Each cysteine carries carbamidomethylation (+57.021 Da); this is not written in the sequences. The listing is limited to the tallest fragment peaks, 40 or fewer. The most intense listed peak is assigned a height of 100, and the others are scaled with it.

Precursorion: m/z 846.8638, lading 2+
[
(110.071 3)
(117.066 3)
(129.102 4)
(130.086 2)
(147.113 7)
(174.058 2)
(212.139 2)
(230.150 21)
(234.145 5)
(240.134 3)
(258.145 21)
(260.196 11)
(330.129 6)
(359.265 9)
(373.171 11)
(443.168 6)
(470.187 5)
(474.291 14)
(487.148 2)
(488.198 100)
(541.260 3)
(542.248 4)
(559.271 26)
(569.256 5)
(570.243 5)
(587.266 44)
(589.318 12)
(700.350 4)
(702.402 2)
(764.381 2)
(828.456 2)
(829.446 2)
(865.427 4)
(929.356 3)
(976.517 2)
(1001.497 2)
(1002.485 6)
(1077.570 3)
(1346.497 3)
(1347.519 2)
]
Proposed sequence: (ac)-MEDCLHTSSENLSK [90%]
Mods: acetylation on the N-terminus | Chemical formula: C67H109N19O28S2 | Precursor mass error: -0.0 ppm | Share of listed intensity explained: 11% | Bond coverage: 7 of 13 | Precursor neutral mass: 1691.713 Da | Residues the ladder does not order: E2-L5, S8-N11
Ion assignments:
immonium H: 110.07
y1-H2O: 129.10
y1-NH3: 130.09
y1: 147.11
b1: 174.06
y2: 234.15
y7: 764.38
y8: 865.43
b7: 929.36
y9: 1002.49
b11: 1346.50

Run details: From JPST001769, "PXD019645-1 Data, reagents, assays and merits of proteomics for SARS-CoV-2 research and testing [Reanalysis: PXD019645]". Digestion protease: trypsin. The experiment used Orbitrap Fusion Lumos as its mass spectrometer.